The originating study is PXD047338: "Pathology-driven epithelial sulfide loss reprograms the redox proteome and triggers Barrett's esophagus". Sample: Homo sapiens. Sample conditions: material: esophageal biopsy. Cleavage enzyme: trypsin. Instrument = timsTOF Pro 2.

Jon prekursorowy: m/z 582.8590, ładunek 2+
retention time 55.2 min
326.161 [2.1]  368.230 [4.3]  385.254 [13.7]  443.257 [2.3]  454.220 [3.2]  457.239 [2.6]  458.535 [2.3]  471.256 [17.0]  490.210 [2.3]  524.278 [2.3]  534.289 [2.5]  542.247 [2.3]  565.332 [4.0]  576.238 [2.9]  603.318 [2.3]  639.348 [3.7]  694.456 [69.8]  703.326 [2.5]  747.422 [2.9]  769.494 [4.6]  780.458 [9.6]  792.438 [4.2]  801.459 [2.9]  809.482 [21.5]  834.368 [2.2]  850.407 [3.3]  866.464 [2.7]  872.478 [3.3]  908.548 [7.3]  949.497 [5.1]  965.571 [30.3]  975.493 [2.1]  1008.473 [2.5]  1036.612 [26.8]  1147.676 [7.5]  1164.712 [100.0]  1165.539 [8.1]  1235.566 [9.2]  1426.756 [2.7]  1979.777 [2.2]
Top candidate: KAGVDPLVPLR, probability 99%
Mods: none | Theoretical neutral mass: 1163.7026 Da | Bond coverage: 6 of 10 | Protein: N-acetyl-D-glucosamine kinase (NAGK, Q9UJ70) | Residues whose order the peaks leave open: P6-V8, P9-R11
Peak assignments:
694.456	y6
965.571	y9
1036.612	y10
809.482	y7
471.256	b5
385.254	y3
780.458	b8
908.548	y8
368.230	y3-17
443.257	a5